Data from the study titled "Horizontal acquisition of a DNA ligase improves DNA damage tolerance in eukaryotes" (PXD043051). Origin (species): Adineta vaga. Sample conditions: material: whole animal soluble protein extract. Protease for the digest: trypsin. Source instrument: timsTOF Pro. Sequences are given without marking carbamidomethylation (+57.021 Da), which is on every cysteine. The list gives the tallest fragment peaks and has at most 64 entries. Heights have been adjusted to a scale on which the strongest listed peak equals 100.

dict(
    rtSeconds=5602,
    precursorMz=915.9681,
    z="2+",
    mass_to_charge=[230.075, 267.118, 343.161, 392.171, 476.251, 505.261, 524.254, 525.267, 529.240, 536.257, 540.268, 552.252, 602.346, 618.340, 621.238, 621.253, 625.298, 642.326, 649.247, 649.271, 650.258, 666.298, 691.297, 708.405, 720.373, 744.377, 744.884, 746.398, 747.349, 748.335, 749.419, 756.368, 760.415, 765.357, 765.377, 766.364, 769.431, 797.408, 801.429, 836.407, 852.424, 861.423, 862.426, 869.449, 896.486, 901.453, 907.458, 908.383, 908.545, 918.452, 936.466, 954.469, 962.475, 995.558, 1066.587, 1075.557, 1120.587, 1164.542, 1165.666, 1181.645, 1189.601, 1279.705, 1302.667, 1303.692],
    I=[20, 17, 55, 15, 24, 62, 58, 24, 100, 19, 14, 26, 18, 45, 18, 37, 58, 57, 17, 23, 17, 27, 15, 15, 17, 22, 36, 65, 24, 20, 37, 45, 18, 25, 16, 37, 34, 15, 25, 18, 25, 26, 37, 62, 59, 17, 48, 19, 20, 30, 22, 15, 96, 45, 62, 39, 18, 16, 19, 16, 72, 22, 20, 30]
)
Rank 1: DNLWLNLTDGAILCGR
Certainty: very high
Calculated monoisotopic mass: 1829.9094 Da
Precursor mass error: +6.7 ppm
Matched intensity: 46%
Bonds covered: 11 of 15
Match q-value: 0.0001
Observed mass: 1829.922 Da
Stretches of unproven order: D1-N2, G10-A11, C14-R16
Explained peaks: 392.171 is y3, 505.261 is y4, 618.340 is y5, 746.398 is y7, 861.423 is y8, 962.475 is y9, 1075.557 is y10, 1189.601 is y11, 744.884 is y13 2+, 801.429 is y14 2+, 230.075 is b2, 343.161 is b3, 529.240 is b4, 642.326 is b5, 756.368 is b6, 869.449 is b7, 625.298 is b5-NH3, 852.424 is b7-NH3, 907.458 is precursor-NH3 2+